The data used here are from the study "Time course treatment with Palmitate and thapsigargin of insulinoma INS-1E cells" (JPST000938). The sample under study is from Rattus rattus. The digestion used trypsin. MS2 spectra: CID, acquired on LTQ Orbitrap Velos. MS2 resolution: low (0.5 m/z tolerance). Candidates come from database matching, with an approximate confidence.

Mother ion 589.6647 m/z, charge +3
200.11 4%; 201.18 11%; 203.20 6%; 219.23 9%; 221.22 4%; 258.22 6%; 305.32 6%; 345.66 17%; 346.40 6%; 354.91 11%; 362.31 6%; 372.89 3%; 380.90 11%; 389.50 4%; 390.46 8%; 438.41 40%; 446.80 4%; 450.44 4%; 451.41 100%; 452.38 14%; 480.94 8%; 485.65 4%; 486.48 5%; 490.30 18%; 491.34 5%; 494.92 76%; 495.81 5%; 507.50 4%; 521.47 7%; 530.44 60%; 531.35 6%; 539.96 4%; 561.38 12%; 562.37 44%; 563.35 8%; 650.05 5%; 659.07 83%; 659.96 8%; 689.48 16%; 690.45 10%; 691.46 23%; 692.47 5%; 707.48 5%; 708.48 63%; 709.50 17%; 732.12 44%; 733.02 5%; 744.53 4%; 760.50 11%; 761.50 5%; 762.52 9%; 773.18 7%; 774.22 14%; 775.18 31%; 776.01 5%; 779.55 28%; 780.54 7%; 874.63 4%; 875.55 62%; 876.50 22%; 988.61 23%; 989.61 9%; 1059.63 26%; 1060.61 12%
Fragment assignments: 451.41 y1 +K(+304.21), 708.48 y3 +QE, 354.91 y3^2+, 779.55 y4 +A, 390.46 y4^2+, 446.80 y5^2+ +L, 539.96 y7^2+ +AD, 362.31 b1 +(+304.21)-G, 490.30 b2 +Q, 561.38 b3 +A, 689.48 b4 +Q, 760.50 b5 +A, 380.90 b5^2+, 875.55 b6 +D, 438.41 b6^2+, 988.61 b7 +L, 494.92 b7^2+, 1059.63 b8 +A, 530.44 b8^2+, 659.07 b10^2+ +QE, 691.46 y3-NH3, 762.52 y4-NH3, 874.63 y5-H2O, 521.47 b8-H2O^2+, 650.05 b10-H2O^2+, 452.38 y1 iso1, 491.34 b2 iso1, 692.47 y3-NH3 iso1, 709.50 y3 iso1, 780.54 y4 iso1, 876.50 b6 iso1, 989.61 b7 iso1, 1060.61 b8 iso1
Assignment: (+304.21)-GQAQADLAQEK(+304.21) (99%)
Molecular formula: C61[13C]14H127N21[15N]2O25 | Mass error: -3.5 ppm | Intensity explained: 72% | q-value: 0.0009 | Precursor neutral mass: 1765.972 Da